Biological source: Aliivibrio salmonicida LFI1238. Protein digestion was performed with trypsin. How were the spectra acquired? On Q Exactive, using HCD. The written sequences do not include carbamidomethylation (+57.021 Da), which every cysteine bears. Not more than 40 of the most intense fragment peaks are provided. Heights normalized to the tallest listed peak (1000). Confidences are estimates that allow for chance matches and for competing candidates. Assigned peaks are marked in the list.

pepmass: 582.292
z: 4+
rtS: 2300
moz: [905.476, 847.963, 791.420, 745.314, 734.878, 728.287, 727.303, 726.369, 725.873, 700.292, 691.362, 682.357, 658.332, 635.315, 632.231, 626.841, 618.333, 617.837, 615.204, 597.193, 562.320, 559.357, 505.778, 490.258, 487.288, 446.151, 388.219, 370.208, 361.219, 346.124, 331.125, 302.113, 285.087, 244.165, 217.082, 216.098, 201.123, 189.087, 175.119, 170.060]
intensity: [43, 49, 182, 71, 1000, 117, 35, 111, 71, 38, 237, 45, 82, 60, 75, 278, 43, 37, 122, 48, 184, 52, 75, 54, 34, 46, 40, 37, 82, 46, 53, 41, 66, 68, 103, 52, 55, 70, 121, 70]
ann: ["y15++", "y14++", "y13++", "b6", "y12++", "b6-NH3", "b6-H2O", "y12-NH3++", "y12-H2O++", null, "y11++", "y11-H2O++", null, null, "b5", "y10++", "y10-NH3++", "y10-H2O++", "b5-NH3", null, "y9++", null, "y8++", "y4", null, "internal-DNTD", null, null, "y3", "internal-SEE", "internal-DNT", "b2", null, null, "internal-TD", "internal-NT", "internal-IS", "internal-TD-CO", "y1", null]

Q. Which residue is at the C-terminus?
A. R, arginine.

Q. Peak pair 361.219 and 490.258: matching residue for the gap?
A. It works out to 129.039, which fits glutamate (E) (residue mass 129.043).

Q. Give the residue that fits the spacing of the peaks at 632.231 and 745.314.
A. Peak-to-peak difference 113.083; matches leucine or isoleucine (L/I), residue mass 113.084.

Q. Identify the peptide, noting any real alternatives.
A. WDNTDLISEELNLRHEVSR (confidence 0.99)

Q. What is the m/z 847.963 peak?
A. Ion y14++ is the peak at m/z 847.963: the last 14 residues (LISEELNLRHEVSR), charge 2+.

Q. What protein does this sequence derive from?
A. oligopeptidase A (prlC, B6EP81), residues 253 to 271.